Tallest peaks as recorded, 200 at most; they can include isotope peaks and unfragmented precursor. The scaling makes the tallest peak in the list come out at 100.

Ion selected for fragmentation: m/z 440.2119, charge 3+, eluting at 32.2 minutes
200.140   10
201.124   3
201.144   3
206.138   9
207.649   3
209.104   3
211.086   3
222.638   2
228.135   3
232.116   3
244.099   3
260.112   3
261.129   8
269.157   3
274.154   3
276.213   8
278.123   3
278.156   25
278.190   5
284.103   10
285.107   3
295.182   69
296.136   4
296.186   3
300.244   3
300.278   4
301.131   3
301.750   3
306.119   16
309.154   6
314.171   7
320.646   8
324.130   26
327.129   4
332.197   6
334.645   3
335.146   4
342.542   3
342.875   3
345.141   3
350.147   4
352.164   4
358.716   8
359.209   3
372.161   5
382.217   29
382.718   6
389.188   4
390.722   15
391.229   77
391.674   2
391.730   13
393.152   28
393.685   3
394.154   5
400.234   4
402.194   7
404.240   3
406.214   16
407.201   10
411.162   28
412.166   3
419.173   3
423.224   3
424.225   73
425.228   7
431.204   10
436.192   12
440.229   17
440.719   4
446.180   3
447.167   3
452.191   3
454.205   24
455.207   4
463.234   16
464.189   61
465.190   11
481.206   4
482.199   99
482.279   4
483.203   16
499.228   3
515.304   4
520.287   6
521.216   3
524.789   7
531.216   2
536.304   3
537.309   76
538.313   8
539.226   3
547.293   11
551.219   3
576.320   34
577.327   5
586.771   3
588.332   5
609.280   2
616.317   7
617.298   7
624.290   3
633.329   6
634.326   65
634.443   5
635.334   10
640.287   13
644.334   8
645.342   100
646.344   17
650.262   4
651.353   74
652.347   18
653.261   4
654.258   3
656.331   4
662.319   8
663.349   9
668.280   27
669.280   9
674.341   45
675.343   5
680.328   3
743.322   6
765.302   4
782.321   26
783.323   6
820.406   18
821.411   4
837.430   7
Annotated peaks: 295.182 y2 +NR[Label:13C(6)] | 424.225 y3 +E | 537.309 y4 +L | 269.157 y4^2 | 651.353 y5 +N | 837.430 y6 +W | 324.130 b3 +HGE | 411.162 b4 +S | 482.199 b5 +A | 668.280 b6 +W | 334.645 b6^2 | 782.321 b7 +N | 278.156 y2-17 | 406.214 y3-18 | 407.201 y3-17 | 520.287 y4-17 | 634.326 y5-17 | 820.406 y6-17 | 306.119 b3-18 | 393.152 b4-18 | 464.189 b5-18 | 650.262 b6-18 | 765.302 b7-17 | 296.136 a3 | 454.205 a5 | 640.287 a6 | 200.140 NL-28 internal | 228.135 NL internal | 301.131 WN internal | 345.141 GESA internal | 201.144 NL-28 internal iso1 | 296.186 y2 iso1 | 394.154 b4-18 iso1 | 412.166 b4 iso1 | 425.228 y3 iso1 | 455.207 a5 iso1 | 465.190 b5-18 iso1 | 483.203 b5 iso1 | 538.313 y4 iso1 | 635.334 y5-17 iso1 | 669.280 b6 iso1 | 783.323 b7 iso1 | 821.411 y6-17 iso1
Interpretation: HGESAWNLENR[Label:13C(6)] (confident)
Theoretical neutral mass: 1317.6157 Da
Precursor mass error: -1.4 ppm
Explained intensity: 55%
Bond coverage: 7 of 10
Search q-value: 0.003
Protein: Phosphoglycerate mutase 1 (PGAM1, P18669)
Protein positions: 11-21
Protein's organism: Homo sapiens

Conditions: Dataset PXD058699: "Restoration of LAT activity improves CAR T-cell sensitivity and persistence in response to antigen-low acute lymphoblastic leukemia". The sample material stems from Homo sapiens. Conditions of this sample: strain: Jurkat (CD22BBz CAR clone) co-incubated with NALM6; material: cells; time: 15 min co-incubation; extract: phosphopeptides (TiO2 and Fe-NTA enrichment); fraction: high pH fraction 5. The protease used was trypsin. Tandem mass spectra were obtained on Q Exactive HF-X by means of HCD fragmentation.